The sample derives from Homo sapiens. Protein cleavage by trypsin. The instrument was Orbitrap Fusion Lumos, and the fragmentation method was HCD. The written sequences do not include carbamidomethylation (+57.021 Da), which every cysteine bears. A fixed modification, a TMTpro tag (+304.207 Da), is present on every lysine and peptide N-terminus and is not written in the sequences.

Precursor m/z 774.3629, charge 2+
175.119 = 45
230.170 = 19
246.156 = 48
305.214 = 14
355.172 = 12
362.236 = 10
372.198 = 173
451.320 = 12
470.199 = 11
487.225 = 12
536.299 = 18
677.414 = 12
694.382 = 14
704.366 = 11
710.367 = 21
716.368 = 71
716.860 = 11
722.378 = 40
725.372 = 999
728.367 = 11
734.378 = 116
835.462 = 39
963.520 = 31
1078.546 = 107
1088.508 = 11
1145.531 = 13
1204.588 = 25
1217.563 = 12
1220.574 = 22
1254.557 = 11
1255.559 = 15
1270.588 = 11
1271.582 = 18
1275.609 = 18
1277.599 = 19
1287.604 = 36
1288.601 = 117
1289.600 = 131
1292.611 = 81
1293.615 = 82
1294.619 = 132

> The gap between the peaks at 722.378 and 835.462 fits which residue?
Delta = 113.084; match: leucine or isoleucine (L/I) (residue mass 113.084).

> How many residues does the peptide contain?
A total of 11 residues.

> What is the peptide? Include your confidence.
GSSWLQDGS[Phospho]AR
Estimated probability: 99%

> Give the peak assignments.
175.119,y1
246.156,y2
305.214,intact tag
362.236,b1
372.198,y4-H3PO4
487.225,y5-H3PO4
536.299,b3
694.382,a4
704.366,b4-H2O
722.378,b4
725.372,parent-H3PO4++
728.367,y7-H3PO4
835.462,b5
963.520,b6
1078.546,b7
1088.508,y10-H3PO4
1204.588,b9-H3PO4

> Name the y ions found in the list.
y1 and y2.

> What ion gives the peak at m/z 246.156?
It is y2 at m/z 246.156: the last 2 residues (AR), charge 1+.